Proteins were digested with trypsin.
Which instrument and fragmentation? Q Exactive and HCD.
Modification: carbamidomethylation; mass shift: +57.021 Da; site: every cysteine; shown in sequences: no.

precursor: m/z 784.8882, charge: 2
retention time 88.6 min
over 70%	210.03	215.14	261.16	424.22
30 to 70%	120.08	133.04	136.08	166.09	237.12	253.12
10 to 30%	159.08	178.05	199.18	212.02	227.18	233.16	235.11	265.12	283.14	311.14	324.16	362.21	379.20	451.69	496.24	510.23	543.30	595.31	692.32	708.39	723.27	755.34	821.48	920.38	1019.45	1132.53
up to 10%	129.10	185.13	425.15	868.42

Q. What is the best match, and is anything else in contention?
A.
1) TYCPPETAVLLASF (prob. 99%)

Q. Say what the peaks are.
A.
| m/z | ion |
|---|---|
| 166.09 | y1 +F |
| 253.12 | y2 +S |
| 324.16 | y3 +A |
| 821.48 | y8 |
| 265.12 | b2 +TY |
| 425.15 | b3 +C |
| 920.38 | b8 |
| 1019.45 | b9 +V |
| 1132.53 | b10 +L |
| 235.11 | y2-H2O |
| 237.12 | a2 |
| 496.24 | int(PPETA) |
| 595.31 | int(PPETAV) |
| 120.08 | imm F |
| 133.04 | imm C(cam) |
| 136.08 | imm Y |

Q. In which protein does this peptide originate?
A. FERM domain-containing protein (PLOB_00032309, A0ABN8NYM4), residues 115 to 128.

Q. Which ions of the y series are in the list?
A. y1, y2, y3 and y8.